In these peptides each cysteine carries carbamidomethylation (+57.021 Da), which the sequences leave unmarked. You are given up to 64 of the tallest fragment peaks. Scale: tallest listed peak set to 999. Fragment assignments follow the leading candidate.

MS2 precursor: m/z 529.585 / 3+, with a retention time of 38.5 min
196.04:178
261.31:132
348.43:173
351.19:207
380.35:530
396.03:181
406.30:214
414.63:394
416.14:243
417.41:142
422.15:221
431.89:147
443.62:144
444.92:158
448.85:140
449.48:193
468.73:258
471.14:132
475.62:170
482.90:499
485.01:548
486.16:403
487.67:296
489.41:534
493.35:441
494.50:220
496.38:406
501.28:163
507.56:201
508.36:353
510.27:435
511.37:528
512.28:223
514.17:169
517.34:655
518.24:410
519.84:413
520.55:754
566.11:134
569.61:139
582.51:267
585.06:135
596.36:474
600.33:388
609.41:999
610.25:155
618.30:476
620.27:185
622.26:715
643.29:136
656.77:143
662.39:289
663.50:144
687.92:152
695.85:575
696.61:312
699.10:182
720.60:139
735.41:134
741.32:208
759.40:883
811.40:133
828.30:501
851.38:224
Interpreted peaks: 261.31 y3, 380.35 y7 2+, 414.63 b8 2+, 444.92 y8 2+, 496.38 b9 2+, 596.36 y6, 600.33 b6, 620.27 b11 2+, 759.40 y7
Sequence: SGNNLNVEYFTSGGK (confident, 99%)
Mods: none; Elemental formula: C68H103N19O25; Matched intensity: 18%; Bonds covered: 6 of 14; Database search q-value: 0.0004; Observed mass: 1585.733 Da

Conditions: The sample was prepared from Verticillium longisporum. Experimental condition: strain: Vl43; material: culture supernatant (exoproteome); medium: simulated xylem medium; time: 4 days in test medium after 4 days pre-culture. Proteins were proteolysed with trypsin. The peptide ions were fragmented by CID; the mass spectrometer was LTQ Orbitrap Velos. The fragment scans are low resolution (about ±0.5 m/z).